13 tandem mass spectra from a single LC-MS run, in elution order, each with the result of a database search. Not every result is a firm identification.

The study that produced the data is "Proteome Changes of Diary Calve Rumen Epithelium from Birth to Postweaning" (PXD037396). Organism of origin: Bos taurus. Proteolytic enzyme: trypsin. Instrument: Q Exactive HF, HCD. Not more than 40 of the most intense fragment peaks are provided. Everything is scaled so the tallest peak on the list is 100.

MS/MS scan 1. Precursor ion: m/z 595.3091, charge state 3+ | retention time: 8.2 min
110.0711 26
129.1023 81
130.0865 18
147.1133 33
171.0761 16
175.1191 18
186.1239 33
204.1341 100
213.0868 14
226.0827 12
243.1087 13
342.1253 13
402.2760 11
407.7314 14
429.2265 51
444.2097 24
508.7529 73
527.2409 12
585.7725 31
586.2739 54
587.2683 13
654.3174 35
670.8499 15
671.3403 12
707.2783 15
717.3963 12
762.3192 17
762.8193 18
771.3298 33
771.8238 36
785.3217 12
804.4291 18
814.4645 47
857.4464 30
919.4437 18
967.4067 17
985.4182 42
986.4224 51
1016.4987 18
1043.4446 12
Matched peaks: 129.1023 y1-H2O+, 130.0865 y1-NH3+, 147.1133 y1+, 407.7314 y7++, 444.2097 b4+, 670.8499 y12++, 717.3963 y6+, 785.3217 b7+, 814.4645 y7+
Match: KEADPEDGKPVEDKVK
Posterior probability: 0.90
Runners-up: none
Mods: none | Formula: C76H126N20O29 | Residues whose order the peaks leave open: K1-D4, P5-D7, G8-K9, V11-V15

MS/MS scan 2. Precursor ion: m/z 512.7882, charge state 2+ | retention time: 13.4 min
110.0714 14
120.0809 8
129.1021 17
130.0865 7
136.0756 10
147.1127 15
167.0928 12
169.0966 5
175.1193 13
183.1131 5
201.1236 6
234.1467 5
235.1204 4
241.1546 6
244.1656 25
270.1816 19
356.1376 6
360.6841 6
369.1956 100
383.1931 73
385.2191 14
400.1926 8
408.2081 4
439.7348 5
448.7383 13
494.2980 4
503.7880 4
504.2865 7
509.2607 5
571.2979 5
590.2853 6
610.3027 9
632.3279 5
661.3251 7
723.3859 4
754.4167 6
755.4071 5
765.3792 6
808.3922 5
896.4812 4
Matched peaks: 129.1021 y1-H2O+, 130.0865 y1-NH3+, 136.0756 immonium Y, 147.1127 y1+, 383.1931 b7++, 439.7348 b8++, 448.7383 y8++, 503.7880 precursor-H2O++, 765.3792 b7+, 896.4812 y8+
Match: KISSEYGLK
Posterior probability: 0.50
Runners-up: none

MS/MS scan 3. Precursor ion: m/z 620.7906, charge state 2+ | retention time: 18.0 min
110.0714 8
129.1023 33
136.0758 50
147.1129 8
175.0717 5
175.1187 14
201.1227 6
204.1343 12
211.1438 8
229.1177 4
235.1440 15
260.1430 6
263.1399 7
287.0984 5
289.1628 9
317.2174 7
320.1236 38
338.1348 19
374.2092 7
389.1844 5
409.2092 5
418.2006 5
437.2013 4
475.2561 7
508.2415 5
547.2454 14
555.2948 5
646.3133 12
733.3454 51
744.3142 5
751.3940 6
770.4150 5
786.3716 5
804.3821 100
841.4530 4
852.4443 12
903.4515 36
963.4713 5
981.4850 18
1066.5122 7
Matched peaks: 136.0758 immonium Y, 175.0717 b2+, 175.1187 y1+, 201.1227 int. VE-CO, 229.1177 int. VE, 235.1440 int. YV-CO, 263.1399 int. YV, 289.1628 y2+, 320.1236 b3-H2O+, 338.1348 b3+, 409.2092 a4+, 418.2006 y3+, 437.2013 b4+, 508.2415 b5+, 547.2454 y4+, 646.3133 y5+, 733.3454 y6+, 786.3716 y7-H2O+, 804.3821 y7+, 903.4515 y8+, 1066.5122 y9+
Match: SSYVASVEENR
Posterior probability: 0.99
Runners-up: none
Mods: none | Formula: C51H81N15O21 | Residues whose order the peaks leave open: none
Probable co-eluting peptide: MKETAEAYLGK (2+, m/z 620.82): 147.1129 y1+, 204.1343 y2+, 260.1430 b2+, 317.2174 y3+, 389.1844 b3+, 751.3940 y7+, 852.4443 y8+, 981.4850 y9+

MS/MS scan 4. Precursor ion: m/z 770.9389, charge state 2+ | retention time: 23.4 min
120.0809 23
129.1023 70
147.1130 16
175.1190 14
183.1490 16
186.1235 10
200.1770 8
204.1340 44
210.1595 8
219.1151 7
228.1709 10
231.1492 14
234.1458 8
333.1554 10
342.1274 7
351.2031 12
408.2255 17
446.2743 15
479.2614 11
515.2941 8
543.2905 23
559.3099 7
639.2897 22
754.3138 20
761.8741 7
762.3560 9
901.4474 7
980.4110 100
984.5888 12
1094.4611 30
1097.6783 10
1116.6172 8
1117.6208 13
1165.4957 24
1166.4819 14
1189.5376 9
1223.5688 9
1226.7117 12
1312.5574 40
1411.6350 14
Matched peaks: 129.1023 y1-H2O+, 147.1130 y1+, 234.1458 y2+, 984.5888 y9+, 1097.6783 y10+, 1226.7117 y11+
Match: VSQEIEVRPGIVSK
Posterior probability: 0.90
Runners-up: none
Mods: none | Formula: C67H117N19O22 | Residues whose order the peaks leave open: V1-Q3, E6-V12

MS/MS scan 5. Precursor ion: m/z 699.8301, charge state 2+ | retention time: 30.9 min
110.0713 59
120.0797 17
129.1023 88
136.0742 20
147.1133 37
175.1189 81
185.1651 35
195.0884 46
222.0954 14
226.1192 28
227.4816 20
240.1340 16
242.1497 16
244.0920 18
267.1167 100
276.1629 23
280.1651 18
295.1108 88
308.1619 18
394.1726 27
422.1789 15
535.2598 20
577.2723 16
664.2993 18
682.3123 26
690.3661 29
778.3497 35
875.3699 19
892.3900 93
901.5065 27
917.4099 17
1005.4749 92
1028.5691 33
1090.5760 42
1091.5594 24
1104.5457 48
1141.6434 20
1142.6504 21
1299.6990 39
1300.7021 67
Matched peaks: 136.0742 immonium Y, 175.1189 y1+, 244.0920 int. NE, 267.1167 a2+, 295.1108 b2+, 394.1726 b3+, 422.1789 y3+, 535.2598 y4+, 664.2993 y5+, 778.3497 y6+, 875.3699 y7-NH3+, 892.3900 y7+, 1005.4749 y8+, 1104.5457 y9+
Match: MYVINNEIC(cam)SR
Posterior probability: 0.99
Runners-up: none
Mods: carbamidomethylation on C9 | Formula: C58H95N17O19S2 | Residues whose order the peaks leave open: M1-Y2, C9-S10

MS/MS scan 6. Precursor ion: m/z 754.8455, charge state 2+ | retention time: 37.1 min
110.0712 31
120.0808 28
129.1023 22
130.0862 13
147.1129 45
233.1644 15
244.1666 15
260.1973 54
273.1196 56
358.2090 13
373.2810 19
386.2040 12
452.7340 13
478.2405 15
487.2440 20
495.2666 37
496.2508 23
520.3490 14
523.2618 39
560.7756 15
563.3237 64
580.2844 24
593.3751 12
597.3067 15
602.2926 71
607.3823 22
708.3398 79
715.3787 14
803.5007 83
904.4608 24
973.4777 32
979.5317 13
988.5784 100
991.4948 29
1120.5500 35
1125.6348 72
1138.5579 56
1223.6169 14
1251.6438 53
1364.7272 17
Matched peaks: 120.0808 immonium F, 129.1023 y1-H2O+, 130.0862 y1-NH3+, 147.1129 y1+, 244.1666 y2+, 602.2926 y5+, 715.3787 y6+
Match: GDLSNC(cam)FIPC(cam)TPK
Posterior probability: 0.90
Runners-up: none
Mods: carbamidomethylation on C6 and carbamidomethylation on C10 | Formula: C64H101N17O21S2 | Residues whose order the peaks leave open: G1-F7, P9-T11

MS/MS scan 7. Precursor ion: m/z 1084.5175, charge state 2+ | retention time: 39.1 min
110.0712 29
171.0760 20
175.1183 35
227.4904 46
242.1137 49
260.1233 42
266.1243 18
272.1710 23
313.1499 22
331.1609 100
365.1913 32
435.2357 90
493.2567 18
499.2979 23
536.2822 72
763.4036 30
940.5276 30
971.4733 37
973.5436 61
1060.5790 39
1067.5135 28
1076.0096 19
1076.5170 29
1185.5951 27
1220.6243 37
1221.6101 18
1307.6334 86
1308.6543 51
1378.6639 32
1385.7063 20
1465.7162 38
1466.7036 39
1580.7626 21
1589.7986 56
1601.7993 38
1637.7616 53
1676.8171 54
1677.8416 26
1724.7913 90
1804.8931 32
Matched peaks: 171.0760 b2-H2O+, 175.1183 y1+, 242.1137 b3-H2O+, 260.1233 b3+, 313.1499 b4-H2O+, 331.1609 b4+, 435.2357 y3+, 536.2822 y4+, 763.4036 y6+, 973.5436 y8+, 1060.5790 y9+, 1076.0096 precursor-NH3++, 1076.5170 precursor-NH3++ iso1, 1220.6243 y10+, 1307.6334 y11+, 1378.6639 y12+, 1465.7162 y13+, 1637.7616 y15+, 1724.7913 y16+
Match: STAALSGDSASC(cam)SPINITPYR
Posterior probability: 0.99
Runners-up: none
Mods: carbamidomethylation on C12 | Formula: C90H146N26O34S | Residues whose order the peaks leave open: S1-A3, G7-D8, P14-I15, N16-I17, P19-Y20

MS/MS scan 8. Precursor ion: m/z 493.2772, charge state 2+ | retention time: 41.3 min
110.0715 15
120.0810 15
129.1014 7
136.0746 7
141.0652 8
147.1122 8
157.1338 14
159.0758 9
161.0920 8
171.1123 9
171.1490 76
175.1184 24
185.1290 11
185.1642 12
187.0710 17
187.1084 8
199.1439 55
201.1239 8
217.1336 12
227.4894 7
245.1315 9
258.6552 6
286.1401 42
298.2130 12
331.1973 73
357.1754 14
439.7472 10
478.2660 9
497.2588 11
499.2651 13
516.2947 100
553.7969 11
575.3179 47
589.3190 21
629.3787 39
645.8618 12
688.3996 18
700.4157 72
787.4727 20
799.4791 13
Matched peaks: 159.0758 a2+, 175.1184 y1+, 187.0710 b2+, 286.1401 b3+, 357.1754 b4+, 499.2651 y4-NH3+, 516.2947 y4+, 629.3787 y5+, 700.4157 y6+, 799.4791 y7+
Match: ADVALPMLR
Posterior probability: 0.99
Runners-up: none
Mods: none | Formula: C43H76N12O12S | Residues whose order the peaks leave open: A1-D2, P6-L8
Probable co-eluting peptide: VVVLPFPSK (2+, m/z 493.31): 147.1122 y1+, 199.1439 b2+, 298.2130 b3+, 331.1973 y3+, 478.2660 y4+, 575.3179 y5+, 688.3996 y6+, 787.4727 y7+

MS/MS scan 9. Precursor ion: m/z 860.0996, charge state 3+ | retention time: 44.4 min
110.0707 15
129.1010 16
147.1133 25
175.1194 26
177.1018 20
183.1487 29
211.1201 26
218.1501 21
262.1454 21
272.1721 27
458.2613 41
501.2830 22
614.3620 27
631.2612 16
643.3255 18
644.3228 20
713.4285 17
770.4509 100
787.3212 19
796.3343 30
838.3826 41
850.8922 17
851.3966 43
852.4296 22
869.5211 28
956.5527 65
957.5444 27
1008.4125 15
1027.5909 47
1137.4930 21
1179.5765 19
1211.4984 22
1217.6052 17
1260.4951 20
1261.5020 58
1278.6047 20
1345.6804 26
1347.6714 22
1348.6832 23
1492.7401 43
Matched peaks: 110.0707 immonium H, 175.1194 y1+, 272.1721 y2+, 501.2830 y4+, 614.3620 y5+, 713.4285 y6+, 770.4509 y7+, 869.5211 y8+, 956.5527 y9+, 1027.5909 y10+
Match: GNTPLHLAC(cam)EQGC(cam)LASVGVLTQPR
Posterior probability: 0.90
Runners-up: none
Mods: carbamidomethylation on C9 and carbamidomethylation on C13 | Formula: C108H180N34O35S2 | Residues whose order the peaks leave open: G1-L14, T21-Q22

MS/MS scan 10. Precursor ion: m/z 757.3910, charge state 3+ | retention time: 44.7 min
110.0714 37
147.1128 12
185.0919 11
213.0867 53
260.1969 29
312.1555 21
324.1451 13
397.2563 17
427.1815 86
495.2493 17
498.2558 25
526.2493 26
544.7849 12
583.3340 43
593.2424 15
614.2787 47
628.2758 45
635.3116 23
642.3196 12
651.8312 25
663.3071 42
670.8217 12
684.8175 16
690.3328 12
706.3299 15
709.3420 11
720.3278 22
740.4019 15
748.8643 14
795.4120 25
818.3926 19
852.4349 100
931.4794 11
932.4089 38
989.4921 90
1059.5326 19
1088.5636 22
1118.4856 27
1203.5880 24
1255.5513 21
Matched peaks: 690.3328 y6+, 709.3420 y14++, 740.4019 b7+, 818.3926 y7+, 931.4794 y8+, 1059.5326 y10+
Match: ESKNPAILEASAGAIQNLC(cam)AGR
Posterior probability: 0.90
Runners-up: none
Mods: carbamidomethylation on C19 | Formula: C94H160N30O33S | Residues whose order the peaks leave open: E1-I7, E9-A12, G13-A14, N17-R22

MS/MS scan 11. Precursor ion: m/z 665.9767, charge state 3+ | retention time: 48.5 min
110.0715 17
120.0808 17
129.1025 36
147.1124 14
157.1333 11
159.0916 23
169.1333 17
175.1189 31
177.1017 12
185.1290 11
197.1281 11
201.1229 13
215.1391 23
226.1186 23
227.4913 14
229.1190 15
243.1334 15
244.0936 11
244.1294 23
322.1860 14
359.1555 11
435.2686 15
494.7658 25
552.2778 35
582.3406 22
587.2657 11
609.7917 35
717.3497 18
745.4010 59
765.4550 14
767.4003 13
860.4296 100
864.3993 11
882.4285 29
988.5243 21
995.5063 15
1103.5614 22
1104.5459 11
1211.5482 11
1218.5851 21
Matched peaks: 129.1025 y1-H2O+, 147.1124 y1+, 159.0916 immonium W, 215.1391 a2+, 243.1334 b2+, 1211.5482 y10+
Match: IEWENLSNC(cam)LTDMDKK
Posterior probability: 0.60
Runners-up: none

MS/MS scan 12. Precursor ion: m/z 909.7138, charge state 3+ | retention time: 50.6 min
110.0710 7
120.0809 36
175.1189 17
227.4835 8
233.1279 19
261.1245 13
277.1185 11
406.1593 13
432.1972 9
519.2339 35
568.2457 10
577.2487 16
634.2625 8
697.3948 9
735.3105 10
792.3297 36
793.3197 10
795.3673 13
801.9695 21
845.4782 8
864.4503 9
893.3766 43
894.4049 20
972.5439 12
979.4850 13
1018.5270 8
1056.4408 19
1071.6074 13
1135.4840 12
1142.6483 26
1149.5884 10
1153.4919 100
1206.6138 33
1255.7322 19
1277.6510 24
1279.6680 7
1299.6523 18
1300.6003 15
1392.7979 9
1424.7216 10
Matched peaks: 120.0809 immonium F, 175.1189 y1+, 233.1279 int. PY-CO, 261.1245 int. PY, 432.1972 y3+, 519.2339 y4+, 568.2457 y10-H2O++, 577.2487 y10++, 634.2625 y5+, 735.3105 y6+, 792.3297 y7+, 795.3673 b7+, 893.3766 y8+, 1056.4408 y9+, 1135.4840 b10-NH3+, 1153.4919 y10+
Match: YAQDFGLVEEDC(cam)FPYTGTDSPC(cam)R
Posterior probability: 0.90
Runners-up: none
Mods: carbamidomethylation on C12 and carbamidomethylation on C22 | Formula: C118H167N29O42S2 | Residues whose order the peaks leave open: Y1-L7, V8-F13, P21-C22
Probable co-eluting peptide: FGTSFAGGLDYNELAVR (2+, m/z 908.94): 979.4850 y8+, 1149.5884 y10+, 1206.6138 y11+, 1277.6510 y12+, 1424.7216 y13+

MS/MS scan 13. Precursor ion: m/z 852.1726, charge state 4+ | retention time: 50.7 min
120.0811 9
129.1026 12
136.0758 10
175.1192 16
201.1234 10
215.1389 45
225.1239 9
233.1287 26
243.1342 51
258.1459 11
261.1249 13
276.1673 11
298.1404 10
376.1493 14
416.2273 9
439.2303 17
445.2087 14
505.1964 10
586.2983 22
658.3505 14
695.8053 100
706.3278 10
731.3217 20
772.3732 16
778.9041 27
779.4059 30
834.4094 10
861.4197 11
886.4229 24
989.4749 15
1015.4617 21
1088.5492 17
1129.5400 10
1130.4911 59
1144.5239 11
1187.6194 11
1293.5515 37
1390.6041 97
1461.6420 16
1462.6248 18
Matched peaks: 136.0758 immonium Y, 175.1192 y1+, 258.1459 b2+, 416.2273 y4+, 658.3505 y6+, 989.4749 b18++, 1129.5400 y10+
Match: EKPAPKPTVPPEEADMYPWLEDQVLESPGR
Posterior probability: 0.60
Runners-up: none